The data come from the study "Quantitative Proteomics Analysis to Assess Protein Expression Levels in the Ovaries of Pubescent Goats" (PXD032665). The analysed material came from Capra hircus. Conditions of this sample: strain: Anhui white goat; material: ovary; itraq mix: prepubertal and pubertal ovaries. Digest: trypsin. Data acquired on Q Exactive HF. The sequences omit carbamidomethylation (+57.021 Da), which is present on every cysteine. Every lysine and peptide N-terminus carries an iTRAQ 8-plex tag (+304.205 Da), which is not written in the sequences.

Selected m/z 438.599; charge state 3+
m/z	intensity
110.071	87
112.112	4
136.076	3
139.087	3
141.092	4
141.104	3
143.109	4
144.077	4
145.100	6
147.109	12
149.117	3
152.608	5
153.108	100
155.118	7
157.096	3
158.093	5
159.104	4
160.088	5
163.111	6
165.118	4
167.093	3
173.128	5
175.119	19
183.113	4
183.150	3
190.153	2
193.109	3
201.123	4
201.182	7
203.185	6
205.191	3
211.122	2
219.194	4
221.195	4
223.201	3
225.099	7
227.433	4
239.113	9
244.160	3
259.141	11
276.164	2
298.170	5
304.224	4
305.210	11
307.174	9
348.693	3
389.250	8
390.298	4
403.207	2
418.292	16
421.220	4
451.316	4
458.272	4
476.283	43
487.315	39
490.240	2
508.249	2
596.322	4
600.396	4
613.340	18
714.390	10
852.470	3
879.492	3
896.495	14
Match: IS(-h2o)LTHSLTR 90%
Modifications: dehydration on S2 | Share of listed intensity explained: 60% | Bonds covered: 8 of 8
Fragment ions:
- 175.119: y1
- 276.164: y2
- 389.250: y3
- 476.283: y4
- 613.340: y5
- 307.174: y5^2
- 714.390: y6
- 896.495: y8
- 418.292: b1
- 487.315: b2
- 600.396: b3
- 158.093: y1-17
- 259.141: y2-17
- 458.272: y4-18
- 596.322: y5-17
- 298.170: y5-18^2
- 348.693: y6-18^2
- 390.298: a1
- 155.118: internal S(-h2o)L-28
- 173.128: internal SL-28
- 183.113: internal S(-h2o)L
- 201.123: internal SL
- 225.099: internal HS
- 239.113: internal TH
- 421.220: internal S(-h2o)LTH
- 110.071: Imm-H
- 305.210: whole tag